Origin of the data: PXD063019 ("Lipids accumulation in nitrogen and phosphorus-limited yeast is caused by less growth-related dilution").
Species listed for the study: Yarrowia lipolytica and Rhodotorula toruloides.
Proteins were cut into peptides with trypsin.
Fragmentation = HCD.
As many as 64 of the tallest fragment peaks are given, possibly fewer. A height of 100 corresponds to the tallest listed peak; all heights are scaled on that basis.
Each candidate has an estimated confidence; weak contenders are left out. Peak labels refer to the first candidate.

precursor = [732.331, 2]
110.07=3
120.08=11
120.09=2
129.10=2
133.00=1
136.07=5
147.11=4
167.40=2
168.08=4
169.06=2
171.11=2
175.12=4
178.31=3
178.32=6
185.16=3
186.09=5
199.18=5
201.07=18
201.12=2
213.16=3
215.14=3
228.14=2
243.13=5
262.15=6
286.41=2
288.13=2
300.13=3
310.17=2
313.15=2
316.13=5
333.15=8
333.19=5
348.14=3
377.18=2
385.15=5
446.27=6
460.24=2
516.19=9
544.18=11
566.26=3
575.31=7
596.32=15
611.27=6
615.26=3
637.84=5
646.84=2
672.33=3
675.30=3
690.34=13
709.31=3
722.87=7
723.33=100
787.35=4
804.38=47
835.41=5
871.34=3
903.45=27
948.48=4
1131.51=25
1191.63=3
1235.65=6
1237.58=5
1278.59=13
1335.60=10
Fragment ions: 175.12 y1 | 262.15 y2 | 333.19 y3 | 446.27 y4 | 575.31 y5 | 690.34 y6 | 804.38 y7 | 903.45 y8 | 1131.51 y9 | 566.26 y9 2+ | 1278.59 y10 | 1335.60 y11 | 186.09 b2 | 333.15 b3 | 672.33 y6-H2O | 787.35 y7-NH3 | 168.08 b2-H2O | 169.06 b2-NH3 | 316.13 b3-NH3 | 544.18 b4-NH3 | 871.34 b7-H2O | 723.33 precursor-H2O 2+ | 215.14 EL-CO internal | 243.13 EL internal | 120.08 F immonium
Best match: QGFC(nem)VNDELASR
Confidence in the match: 0.99
Monoisotopic mass: 1462.6511 Da; Explained intensity: 67%; Backbone bonds with an ion: 11 of 11; Neutral mass: 1462.647 Da; Order not shown by the fragments: none